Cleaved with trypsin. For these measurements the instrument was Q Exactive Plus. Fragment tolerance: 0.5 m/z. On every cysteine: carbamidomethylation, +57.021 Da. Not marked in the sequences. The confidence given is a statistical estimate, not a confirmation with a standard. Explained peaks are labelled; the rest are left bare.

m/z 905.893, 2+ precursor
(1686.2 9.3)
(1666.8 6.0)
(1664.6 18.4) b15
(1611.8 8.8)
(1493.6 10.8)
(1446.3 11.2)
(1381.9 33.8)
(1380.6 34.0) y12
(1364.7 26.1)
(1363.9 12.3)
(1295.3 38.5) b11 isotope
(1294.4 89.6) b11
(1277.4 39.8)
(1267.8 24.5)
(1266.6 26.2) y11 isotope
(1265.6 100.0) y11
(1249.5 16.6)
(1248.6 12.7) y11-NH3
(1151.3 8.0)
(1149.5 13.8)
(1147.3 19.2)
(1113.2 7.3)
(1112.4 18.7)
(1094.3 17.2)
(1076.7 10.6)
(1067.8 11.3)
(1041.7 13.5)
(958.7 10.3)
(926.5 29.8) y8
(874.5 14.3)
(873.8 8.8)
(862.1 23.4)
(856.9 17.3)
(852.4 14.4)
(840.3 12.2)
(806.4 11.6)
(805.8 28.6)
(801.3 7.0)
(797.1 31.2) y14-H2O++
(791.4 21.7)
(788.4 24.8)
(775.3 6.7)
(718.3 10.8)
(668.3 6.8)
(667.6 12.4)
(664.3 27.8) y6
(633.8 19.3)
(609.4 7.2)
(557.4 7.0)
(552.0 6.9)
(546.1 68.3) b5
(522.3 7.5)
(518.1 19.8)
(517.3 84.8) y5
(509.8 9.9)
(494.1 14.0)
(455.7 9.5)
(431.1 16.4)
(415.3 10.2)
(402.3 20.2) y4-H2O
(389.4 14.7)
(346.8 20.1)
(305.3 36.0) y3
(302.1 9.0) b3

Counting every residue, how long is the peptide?
The peptide is 16 residues long.

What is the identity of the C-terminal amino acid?
Lysine, symbol K.

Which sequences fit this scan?
VTTEDPQNDFM(+15.99)PDTGK
Confidence: 0.99
Alternatives: none in contention

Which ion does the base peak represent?
m/z 1265.6, ion y11, the last 11 residues (PQNDFMPDTGK), charge 1+.